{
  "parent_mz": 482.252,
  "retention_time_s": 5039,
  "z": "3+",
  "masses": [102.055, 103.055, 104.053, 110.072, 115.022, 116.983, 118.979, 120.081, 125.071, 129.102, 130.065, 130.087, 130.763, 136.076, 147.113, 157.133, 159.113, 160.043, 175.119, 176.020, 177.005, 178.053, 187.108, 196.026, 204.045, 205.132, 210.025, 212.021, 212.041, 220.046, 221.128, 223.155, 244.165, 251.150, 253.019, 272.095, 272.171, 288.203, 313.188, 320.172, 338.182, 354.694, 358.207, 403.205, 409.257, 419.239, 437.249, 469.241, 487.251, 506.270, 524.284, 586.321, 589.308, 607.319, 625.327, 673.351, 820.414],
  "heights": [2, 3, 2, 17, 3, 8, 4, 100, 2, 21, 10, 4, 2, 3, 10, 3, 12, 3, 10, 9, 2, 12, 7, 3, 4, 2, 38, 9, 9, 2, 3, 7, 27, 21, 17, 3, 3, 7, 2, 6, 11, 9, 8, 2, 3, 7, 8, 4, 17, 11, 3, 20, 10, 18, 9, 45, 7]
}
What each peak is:
- y1, 147.113
- y2, 244.165
- y3, 358.207
- y4, 487.251
- y5, 586.321
- y6, 673.351
- y7, 820.414
- b2, 251.150
- b3, 338.182
- b4, 437.249
- b5, 524.284
- b6, 625.327
- y1-H2O, 129.102
- y1-NH3, 130.087
- y4-H2O, 469.241
- b3-H2O, 320.172
- b4-H2O, 419.239
- b5-H2O, 506.270
- b6-H2O, 607.319
- a2, 223.155
- a4, 409.257
- internal SV-CO, 159.113
- internal SV, 187.108
- Imm-E, 102.055
- Imm-H, 110.072
- Imm-F, 120.081
Best hit: HLSVSTFSVENPK - 99%
Matched intensity: 67% | Cleavages seen: 11 of 12 | Organism: Pseudomonas aeruginosa | Residues the ladder does not order: H1-L2

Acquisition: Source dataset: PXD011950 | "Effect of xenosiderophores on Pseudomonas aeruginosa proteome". Sample source (organism): Pseudomonas aeruginosa PAO1. Experimental condition: strain: PAO1; material: cell lysate; medium: iron-starvation medium. The proteins underwent trypsin digestion. The spectra were recorded on Q Exactive.